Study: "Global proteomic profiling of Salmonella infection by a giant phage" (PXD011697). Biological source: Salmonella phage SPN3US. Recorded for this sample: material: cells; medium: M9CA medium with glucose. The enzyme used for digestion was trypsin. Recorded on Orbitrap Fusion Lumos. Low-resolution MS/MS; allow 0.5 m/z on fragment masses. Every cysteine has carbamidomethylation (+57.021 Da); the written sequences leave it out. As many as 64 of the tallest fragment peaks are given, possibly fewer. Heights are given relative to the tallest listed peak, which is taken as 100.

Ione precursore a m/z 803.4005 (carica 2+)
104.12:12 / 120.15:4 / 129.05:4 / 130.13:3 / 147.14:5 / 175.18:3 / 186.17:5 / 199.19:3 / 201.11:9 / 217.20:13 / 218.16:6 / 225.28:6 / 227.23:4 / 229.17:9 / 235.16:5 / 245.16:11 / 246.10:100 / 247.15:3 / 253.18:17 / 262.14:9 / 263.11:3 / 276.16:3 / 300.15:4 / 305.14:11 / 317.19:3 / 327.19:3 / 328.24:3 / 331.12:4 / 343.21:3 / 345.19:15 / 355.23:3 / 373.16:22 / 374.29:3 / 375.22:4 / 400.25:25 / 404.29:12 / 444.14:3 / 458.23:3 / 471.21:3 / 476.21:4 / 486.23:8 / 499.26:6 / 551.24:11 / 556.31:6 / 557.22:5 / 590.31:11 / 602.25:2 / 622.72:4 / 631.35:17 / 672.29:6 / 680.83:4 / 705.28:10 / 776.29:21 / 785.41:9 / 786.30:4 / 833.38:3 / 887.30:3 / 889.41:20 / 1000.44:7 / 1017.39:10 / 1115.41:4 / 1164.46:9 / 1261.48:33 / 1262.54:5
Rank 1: MNVPFQLADNTLDK
Est. probability: 99%
Modifications: none | Calculated monoisotopic mass: 1604.7868 Da | Precursor error: -0.2 ppm | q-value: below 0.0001 | Measured neutral mass: 1604.786 Da
Fragment annotation: 147.14 (y1), 262.14 (y2), 375.22 (y3), 476.21 (y4), 590.31 (y5), 705.28 (y6), 776.29 (y7), 889.41 (y8), 1017.39 (y9), 1164.46 (y10), 1261.48 (y11), 631.35 (y11(2+)), 680.83 (y12(2+)), 246.10 (b2), 345.19 (b3), 129.05 (y1-H2O), 245.16 (y2-NH3), 458.23 (y4-H2O), 1000.44 (y9-NH3), 229.17 (b2-NH3), 327.19 (b3-H2O), 317.19 (a3), 120.15 (imm(F)), 1262.54 (y11+i)